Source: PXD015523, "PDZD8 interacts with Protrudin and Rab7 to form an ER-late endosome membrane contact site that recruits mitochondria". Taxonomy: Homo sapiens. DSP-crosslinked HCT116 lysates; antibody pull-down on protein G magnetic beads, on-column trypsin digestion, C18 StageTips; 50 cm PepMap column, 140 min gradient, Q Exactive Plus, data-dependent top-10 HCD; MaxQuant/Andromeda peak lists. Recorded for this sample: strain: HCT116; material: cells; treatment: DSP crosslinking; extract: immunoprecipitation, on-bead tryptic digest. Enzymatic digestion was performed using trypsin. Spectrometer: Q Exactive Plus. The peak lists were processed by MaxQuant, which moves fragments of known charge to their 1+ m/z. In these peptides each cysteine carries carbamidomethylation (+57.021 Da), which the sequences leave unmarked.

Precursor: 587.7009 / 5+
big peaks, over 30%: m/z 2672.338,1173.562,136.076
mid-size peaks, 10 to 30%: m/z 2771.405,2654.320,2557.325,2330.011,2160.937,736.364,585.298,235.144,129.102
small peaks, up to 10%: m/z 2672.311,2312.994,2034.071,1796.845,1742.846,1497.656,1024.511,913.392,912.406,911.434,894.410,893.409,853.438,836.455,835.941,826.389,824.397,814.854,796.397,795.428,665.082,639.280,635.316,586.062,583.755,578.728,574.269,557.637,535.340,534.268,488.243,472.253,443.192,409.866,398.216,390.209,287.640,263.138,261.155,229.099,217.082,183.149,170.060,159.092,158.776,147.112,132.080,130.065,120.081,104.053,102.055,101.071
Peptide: YVDSEGHLYTVPIREQGNIYKPNNK
Certainty: 90%
Other possibilities: none found
Elemental formula: C131H200N36O41
Monoisotopic mass: 2933.4672 Da
Precursor mass error: +0.3 ppm
Protein match: Caveolin-1 (CAV1, Q03135)
Residues: 6-30
Protein's organism: Homo sapiens
Neutral mass: 2933.468 Da
Order not fixed by the main ion series: S4-L8, Y9-V11, P12-K21, P22-N23
Fragment ions:
147.112: y1
261.155: y2
472.253: y4
835.941: y14^2
557.637: y14^3
2034.071: y17
2557.325: y22
2672.338: y23
2771.405: y24
263.138: b2
129.102: y1-H2O
2654.320: y23-H2O
1742.846: b15-NH3
235.144: a2
217.082: internal-SE
101.071: immonium Q
102.055: immonium E
136.076: immonium Y